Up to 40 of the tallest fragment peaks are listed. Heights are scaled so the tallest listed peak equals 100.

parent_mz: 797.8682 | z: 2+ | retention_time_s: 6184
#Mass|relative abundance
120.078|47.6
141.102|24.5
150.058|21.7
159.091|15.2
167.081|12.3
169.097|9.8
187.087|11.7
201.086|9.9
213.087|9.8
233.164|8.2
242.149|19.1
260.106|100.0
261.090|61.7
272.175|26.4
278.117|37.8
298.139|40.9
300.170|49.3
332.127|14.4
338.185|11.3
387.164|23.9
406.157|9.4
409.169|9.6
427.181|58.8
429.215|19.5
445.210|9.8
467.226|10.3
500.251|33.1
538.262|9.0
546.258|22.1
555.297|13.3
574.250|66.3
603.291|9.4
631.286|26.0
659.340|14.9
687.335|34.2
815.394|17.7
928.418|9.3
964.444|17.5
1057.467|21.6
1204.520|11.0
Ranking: {"LWEAMPAEEFIQM": 0.99}
Share of listed intensity explained: 72%; Bonds covered: 9 of 12; Peptide ends: one end was not made by the enzyme
Annotation: y1 150.058 | y2 278.117 | y4 538.262 | y8 964.444 | b2 300.170 | b3 429.215 | b4 500.251 | b5 631.286 | b8 928.418 | b9 1057.467 | b10 1204.520 | y2-H2O 260.106 | y2-NH3 261.090 | a2 272.175 | internal-PAE 298.139 | internal-EAM 332.127 | internal-WEA 387.164 | internal-EEF 406.157 | internal-PAEE 427.181 | internal-PAEEF 574.250 | internal-PAEEFI 687.335 | imm W 159.091

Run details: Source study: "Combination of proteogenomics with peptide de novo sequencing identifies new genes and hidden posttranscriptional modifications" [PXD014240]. The sample material stems from Sordaria macrospora. Conditions of this sample: strain: R19027 (wild type); genotype: wild type; genome: PRJNA391581; material: mycelium; time: 7 days; medium: BMM liquid medium; method: trypsin digestion, pH 8. Proteolysis: trypsin.